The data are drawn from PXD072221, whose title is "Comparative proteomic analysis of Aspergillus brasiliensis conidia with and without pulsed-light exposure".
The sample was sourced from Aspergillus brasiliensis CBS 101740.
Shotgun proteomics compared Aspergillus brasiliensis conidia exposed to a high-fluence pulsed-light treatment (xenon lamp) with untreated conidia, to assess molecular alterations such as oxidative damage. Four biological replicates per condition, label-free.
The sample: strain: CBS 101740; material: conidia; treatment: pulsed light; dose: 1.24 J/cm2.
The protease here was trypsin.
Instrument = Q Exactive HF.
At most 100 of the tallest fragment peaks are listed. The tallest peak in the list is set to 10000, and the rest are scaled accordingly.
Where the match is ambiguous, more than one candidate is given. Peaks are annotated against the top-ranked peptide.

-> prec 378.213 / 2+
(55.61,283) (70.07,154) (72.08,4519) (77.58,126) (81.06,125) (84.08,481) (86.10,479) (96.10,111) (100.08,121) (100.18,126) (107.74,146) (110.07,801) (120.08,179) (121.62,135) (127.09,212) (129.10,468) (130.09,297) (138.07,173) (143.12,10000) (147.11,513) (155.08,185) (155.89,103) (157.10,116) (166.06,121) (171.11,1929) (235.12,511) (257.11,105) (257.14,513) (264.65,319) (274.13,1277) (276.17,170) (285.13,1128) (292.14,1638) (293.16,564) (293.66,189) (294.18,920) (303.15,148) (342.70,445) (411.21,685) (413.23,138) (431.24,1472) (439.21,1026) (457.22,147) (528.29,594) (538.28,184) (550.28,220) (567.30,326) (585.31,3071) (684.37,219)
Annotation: {"143.12": "a2", "72.08": "imm. V", "585.31": "y5", "171.11": "b2", "292.14": "internal-GPH", "431.24": "y3", "285.13": "internal-HF", "439.21": "internal-GPHF", "294.18": "y2", "110.07": "imm. H", "528.29": "y4", "293.16": "y5++", "147.11": "y1", "257.14": "internal-HF-CO", "235.12": "internal-PH", "84.08": "imm. K-NH3", "129.10": "y1-H2O", "342.70": "y6++", "264.65": "y4++", "130.09": "y1-NH3", "684.37": "y6", "127.09": "internal-GP-CO", "155.08": "internal-GP", "120.08": "imm. F", "276.17": "y2-H2O", "70.07": "imm. P", "413.23": "y3-H2O", "157.10": "internal-VG"}
Suggested sequence: AVGPHFK
Certainty: 0.99
Close rivals: -
Modifications: none; Formula: C36H54N10O8; Intensity explained: 86%; Protein match: L-xylulose reductase (ASPBRDRAFT_46084, A0A1L9UB81); Location: 180-186; Organism: Aspergillus brasiliensis